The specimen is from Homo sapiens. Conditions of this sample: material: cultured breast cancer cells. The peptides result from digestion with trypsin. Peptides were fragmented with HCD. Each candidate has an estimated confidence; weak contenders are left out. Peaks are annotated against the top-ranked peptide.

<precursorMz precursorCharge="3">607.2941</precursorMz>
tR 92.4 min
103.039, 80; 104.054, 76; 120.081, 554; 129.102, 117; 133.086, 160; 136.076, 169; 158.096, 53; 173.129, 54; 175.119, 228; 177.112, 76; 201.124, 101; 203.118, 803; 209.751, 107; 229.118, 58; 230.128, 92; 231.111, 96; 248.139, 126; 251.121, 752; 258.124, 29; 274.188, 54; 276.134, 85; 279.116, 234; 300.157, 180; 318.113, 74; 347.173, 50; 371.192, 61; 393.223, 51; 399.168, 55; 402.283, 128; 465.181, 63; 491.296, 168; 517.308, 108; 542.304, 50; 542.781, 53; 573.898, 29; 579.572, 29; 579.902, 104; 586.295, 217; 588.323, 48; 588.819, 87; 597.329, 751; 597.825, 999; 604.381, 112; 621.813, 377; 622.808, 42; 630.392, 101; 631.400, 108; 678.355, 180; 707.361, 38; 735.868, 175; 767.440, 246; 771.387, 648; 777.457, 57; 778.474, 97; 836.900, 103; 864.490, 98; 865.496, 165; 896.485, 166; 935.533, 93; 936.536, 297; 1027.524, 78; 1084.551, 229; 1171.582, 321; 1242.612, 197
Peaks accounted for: y1 +R (175.119); y4 +STK (491.296); y5 +L (604.381); y6 +Y (767.440); y7 +E (896.485); y8 +M (1027.524); y9 +G (1084.551); y9^2+ (542.781); y10 +S (1171.582); y10^2+ (586.295); y11 +A (1242.612); y11^2+ (621.813); y12^2+ +I (678.355); y13^2+ +D (735.868); y14^2+ +A (771.387); y15^2+ +M (836.900); b2 +FM (279.116); b4 +AD (465.181); a2 (251.121); LS-CO internal (173.129); LS internal (201.124); DI internal (229.118); ADI internal (300.157); MAD internal (318.113); ADIA internal (371.192); immonium M (104.054); immonium F (120.081); immonium Y (136.076)
Putative IDs:
#1 FMADIASGMEYLSTKR (confidence 99%)
Mods: none
Molecular formula: C79H126N20O25S2
Calculated monoisotopic mass: 1818.8644 Da
Error: -2.2 ppm
Protein match: Tyrosine-protein kinase receptor UFO (AXL, P30530)
Residues: 652-667
Measured neutral mass: 1818.860 Da